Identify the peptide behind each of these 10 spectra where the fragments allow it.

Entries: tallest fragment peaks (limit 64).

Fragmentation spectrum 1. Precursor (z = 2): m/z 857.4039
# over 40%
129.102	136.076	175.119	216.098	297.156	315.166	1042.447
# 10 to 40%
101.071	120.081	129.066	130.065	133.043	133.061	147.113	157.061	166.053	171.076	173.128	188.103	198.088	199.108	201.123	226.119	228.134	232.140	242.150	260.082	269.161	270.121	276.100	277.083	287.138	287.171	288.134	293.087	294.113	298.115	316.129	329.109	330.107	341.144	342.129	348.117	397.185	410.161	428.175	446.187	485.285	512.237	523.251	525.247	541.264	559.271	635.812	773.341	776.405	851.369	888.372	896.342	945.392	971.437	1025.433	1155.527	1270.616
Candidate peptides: {"LSDGSVIPGN(deam)NFSYDK": "95%"}
Interpreted peaks: 147.11: y1, 512.24: y4, 773.34: y6, 888.37: y7, 945.39: y8, 1042.45: y9, 1155.53: y10, 201.12: b2, 559.27: b6, 129.10: y1-H2O, 541.26: b6-H2O, 173.13: a2, 120.08: imm. F, 136.08: imm. Y

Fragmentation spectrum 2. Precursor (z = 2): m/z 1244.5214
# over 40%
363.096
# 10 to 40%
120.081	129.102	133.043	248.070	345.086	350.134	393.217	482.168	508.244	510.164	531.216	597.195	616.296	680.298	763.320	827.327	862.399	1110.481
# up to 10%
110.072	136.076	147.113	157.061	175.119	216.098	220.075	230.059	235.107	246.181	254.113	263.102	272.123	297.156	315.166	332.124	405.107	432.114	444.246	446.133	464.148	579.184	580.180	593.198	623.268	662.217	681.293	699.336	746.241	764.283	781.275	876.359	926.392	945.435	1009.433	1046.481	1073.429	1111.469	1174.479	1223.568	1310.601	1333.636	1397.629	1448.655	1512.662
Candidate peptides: {"C(cam)SDFSTTIDSSLTMVM(diox)GDDM(ox)VK": "45%", "C(cam)SDFSTTIDSSLTM(diox)VMGDDM(ox)VK": "40%"}
Positional isomers that this scan does not fully resolve.
Interpreted peaks (top candidate): 147.11: y1, 246.18: y2, 393.22: y3, 508.24: y4, 623.27: y5, 680.30: y6, 1073.43: y9, 1174.48: y10, 248.07: b2, 363.10: b3, 510.16: b4, 597.20: b5, 129.10: y1-H2O, 444.25: y4-CH4SO, 616.30: y6-CH4SO, 1009.43: y9-CH4SO, 1110.48: y10-CH4SO, 1223.57: y11-CH4SO, 1310.60: y12-CH4SO, 1397.63: y13-CH4SO, 1512.66: y14-CH4SO, 230.06: b2-H2O, 345.09: b3-H2O, 579.18: b5-H2O, 781.28: b7-H2O, 133.04: a1, 220.08: a2, 482.17: a4, 235.11: int FS, 263.10: int DF, 332.12: int SDF-H2O, 350.13: int SDF, 120.08: imm. F

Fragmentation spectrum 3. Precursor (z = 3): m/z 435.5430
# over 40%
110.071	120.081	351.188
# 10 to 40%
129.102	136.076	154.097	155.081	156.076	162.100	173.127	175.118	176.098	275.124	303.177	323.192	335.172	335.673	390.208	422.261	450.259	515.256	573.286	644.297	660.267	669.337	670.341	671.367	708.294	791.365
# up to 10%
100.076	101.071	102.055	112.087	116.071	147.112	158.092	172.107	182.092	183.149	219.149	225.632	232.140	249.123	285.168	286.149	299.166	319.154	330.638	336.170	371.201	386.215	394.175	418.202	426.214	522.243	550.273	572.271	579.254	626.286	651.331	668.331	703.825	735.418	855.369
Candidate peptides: {"RGHVFEEM(ox)QR": "99%"}
Interpreted peaks: 175.12: y1, 303.18: y2, 579.25: y4, 708.29: y5, 855.37: y6, 351.19: b3, 176.10: b3++, 450.26: b4, 225.63: b4++, 299.17: b5++, 158.09: y1-NH3, 285.17: y2-H2O, 286.15: y2-NH3, 386.22: y3-CH4SO, 515.26: y4-CH4SO, 644.30: y5-CH4SO, 791.37: y6-CH4SO, 323.19: a3, 422.26: a4, 101.07: imm. Q, 102.06: imm. E, 110.07: imm. H, 112.09: imm. R-NH3, 120.08: imm. F

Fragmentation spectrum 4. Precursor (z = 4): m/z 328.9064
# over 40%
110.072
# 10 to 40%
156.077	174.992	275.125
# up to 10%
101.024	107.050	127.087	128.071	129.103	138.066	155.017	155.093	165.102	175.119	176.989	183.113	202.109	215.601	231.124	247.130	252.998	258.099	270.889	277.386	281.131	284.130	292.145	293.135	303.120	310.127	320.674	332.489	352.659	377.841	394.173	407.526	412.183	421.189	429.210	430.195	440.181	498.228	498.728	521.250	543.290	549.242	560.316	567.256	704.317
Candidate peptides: no confident match

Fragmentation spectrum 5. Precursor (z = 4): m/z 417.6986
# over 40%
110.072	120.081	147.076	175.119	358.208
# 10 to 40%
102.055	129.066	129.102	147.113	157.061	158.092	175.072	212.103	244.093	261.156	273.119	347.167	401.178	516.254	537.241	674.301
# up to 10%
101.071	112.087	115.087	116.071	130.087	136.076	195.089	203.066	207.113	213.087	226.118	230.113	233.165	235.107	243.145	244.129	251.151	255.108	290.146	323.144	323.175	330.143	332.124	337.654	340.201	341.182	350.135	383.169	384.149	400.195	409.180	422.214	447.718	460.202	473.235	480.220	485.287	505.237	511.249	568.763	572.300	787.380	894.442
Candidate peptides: {"SSN(deam)SFIHGAGHVDPNK": "90%"}
Interpreted peaks: 147.11: y1, 261.16: y2, 358.21: y3, 473.24: y4, 572.30: y5, 894.44: y9, 516.25: y10++, 175.07: b2, 129.10: y1-H2O, 130.09: y1-NH3, 243.15: y2-H2O, 244.13: y2-NH3, 340.20: y3-H2O, 341.18: y3-NH3, 157.06: b2-H2O, 147.08: a2, 323.14: int HGAG, 332.12: int N(deam)SF-H2O, 350.14: int N(deam)SF, 409.18: int GHVD, 110.07: imm. H, 120.08: imm. F

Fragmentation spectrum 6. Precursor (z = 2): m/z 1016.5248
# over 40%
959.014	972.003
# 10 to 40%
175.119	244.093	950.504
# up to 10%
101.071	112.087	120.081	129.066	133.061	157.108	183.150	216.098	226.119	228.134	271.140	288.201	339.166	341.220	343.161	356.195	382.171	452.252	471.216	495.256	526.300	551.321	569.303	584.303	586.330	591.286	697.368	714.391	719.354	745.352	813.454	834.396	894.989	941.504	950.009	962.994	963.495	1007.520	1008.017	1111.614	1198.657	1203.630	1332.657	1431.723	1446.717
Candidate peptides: {"QIVQDPKHHHHHQFSR selected as M+1": "45%", "LNIDELLEENLDFWLR": "10%", "another sequence or form": "45%"}
Different peptides fit this precursor.
Interpreted peaks (top candidate): 175.12: y1, 341.22: b3, 584.30: b5, 157.11: y1-H2O, 1332.66: y10-H2O, 452.25: b4-NH3, 101.07: a1, 112.09: imm. R-NH3, 120.08: imm. F

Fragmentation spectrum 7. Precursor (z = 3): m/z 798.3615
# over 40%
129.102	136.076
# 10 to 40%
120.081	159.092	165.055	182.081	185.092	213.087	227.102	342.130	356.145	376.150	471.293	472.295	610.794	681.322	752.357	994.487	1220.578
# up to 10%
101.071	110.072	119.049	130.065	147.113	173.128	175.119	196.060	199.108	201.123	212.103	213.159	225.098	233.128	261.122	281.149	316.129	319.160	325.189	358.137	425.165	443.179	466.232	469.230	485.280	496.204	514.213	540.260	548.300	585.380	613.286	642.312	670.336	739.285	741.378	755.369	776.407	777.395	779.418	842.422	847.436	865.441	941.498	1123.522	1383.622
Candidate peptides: unknown

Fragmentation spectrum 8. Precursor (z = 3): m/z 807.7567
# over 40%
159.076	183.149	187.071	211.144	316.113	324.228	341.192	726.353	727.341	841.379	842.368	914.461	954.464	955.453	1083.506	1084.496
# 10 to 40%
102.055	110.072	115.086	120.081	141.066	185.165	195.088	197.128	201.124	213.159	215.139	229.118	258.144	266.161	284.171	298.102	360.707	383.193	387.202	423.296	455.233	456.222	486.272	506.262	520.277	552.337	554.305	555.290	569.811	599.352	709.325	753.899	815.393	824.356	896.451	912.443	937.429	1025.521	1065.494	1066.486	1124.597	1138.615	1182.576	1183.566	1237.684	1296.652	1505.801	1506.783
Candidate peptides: {"MASLKVPSNVPLPEDDAEQLHK selected as M+3": "35%", "TRLDIVQC(cam)FVEEAGLRQDLR selected as M+3": "10%", "another sequence or form": "55%"}
Different peptides fit this precursor.
Interpreted peaks (top candidate): 284.17: y2, 955.45: y8, 1084.50: y9, 1124.60: b11, 1237.68: b12, 266.16: y2-H2O, 937.43: y8-H2O, 1066.49: y9-H2O, 554.31: b11-NH3++, 102.06: imm. E, 110.07: imm. H

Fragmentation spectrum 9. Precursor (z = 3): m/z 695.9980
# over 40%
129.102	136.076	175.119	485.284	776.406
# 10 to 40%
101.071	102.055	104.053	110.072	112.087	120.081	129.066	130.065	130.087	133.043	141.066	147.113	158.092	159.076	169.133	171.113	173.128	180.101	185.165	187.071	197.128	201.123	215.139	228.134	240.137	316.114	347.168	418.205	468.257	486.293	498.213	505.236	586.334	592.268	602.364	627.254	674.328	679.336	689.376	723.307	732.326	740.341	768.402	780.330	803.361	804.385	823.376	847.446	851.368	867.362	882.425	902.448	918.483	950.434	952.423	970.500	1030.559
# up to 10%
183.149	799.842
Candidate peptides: {"SGLTQRPTEVEM(ox)IEYC(cam)R selected as M+1": "75%", "another sequence or form": "25%"}
Interpreted peaks: 175.12: y1, 498.21: y3, 627.25: y4, 740.34: y5, 970.50: b9, 158.09: y1-NH3, 723.31: y5-NH3, 823.38: y6-CH4SO, 952.42: y7-CH4SO, 240.14: b3-H2O, 674.33: parent-CH4SO+++, 101.07: imm. Q, 102.06: imm. E, 104.05: imm. M, 112.09: imm. R-NH3, 133.04: imm. C(cam), 136.08: imm. Y

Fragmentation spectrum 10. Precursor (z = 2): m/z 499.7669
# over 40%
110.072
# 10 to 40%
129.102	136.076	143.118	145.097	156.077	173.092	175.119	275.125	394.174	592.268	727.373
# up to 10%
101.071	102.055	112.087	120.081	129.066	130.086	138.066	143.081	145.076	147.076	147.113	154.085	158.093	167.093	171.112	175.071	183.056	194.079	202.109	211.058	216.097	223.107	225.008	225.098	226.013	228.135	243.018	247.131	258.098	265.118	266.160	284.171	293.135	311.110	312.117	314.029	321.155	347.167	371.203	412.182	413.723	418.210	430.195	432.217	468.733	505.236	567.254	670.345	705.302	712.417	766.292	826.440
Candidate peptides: {"TAVGAEVSHK": "99%"}
Interpreted peaks: 147.11: y1, 284.17: y2, 371.20: y3, 670.35: y6, 727.37: y7, 826.44: y8, 413.72: y8++, 173.09: b2, 129.10: y1-H2O, 130.09: y1-NH3, 266.16: y2-H2O, 145.10: a2, 228.14: int AVG, 102.06: imm. E, 110.07: imm. H

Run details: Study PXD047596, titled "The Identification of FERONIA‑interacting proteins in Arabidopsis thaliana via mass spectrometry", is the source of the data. organism=Arabidopsis thaliana. Immunoprecipitated proteins on beads denatured in GdmCl, filter-aided trypsin digestion, C18 StageTip desalting; nanoLC C18 90 min gradient, Orbitrap data-dependent top-20 HCD MS/MS. The sample was digested using trypsin. Note that the data were acquired on Q Exactive HF-X with HCD fragmentation.